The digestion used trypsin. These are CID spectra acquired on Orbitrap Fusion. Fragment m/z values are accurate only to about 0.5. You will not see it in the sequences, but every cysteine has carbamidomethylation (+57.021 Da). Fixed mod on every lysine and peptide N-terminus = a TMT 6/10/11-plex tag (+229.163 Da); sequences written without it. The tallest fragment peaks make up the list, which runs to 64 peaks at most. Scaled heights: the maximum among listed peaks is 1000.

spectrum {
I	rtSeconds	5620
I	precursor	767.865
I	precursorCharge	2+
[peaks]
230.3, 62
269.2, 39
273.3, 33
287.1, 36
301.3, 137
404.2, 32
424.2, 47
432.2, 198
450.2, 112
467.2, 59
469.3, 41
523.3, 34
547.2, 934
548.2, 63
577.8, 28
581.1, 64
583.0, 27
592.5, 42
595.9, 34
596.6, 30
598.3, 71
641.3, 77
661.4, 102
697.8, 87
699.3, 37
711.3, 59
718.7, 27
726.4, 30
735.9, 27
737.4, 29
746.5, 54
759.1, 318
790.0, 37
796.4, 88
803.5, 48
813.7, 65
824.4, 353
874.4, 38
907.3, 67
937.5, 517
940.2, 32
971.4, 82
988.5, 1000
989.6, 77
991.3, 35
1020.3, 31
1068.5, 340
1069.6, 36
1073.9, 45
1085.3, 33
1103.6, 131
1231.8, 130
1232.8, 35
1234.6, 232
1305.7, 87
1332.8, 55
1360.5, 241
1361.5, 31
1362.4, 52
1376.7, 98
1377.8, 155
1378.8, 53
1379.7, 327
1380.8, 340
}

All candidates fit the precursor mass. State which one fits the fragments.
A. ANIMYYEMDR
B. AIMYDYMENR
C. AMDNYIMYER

Option C. How many b and y ions does each candidate match? 3 for A, 3 for B and 16 for C.

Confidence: very strong
Fragment ions: a1 = 273.3, y2-NH3 = 287.1, b1 = 301.3, a2 = 404.2, b2 = 432.2, y3-NH3 = 450.2, y3 = 467.2, b3 = 547.2, b3 13C = 548.2, y4 = 598.3, b4 = 661.4, y5 = 711.3, p-H2O^2+ = 759.1, a5 = 796.4, b5 = 824.4, y6 = 874.4, b6 = 937.5, y7-NH3 = 971.4, y7 = 988.5, y7 13C = 989.6, b7 = 1068.5, b7 13C = 1069.6, y8 = 1103.6, b8 = 1231.8, b8 13C = 1232.8, y9 = 1234.6, b9 = 1360.5, b9 13C = 1361.5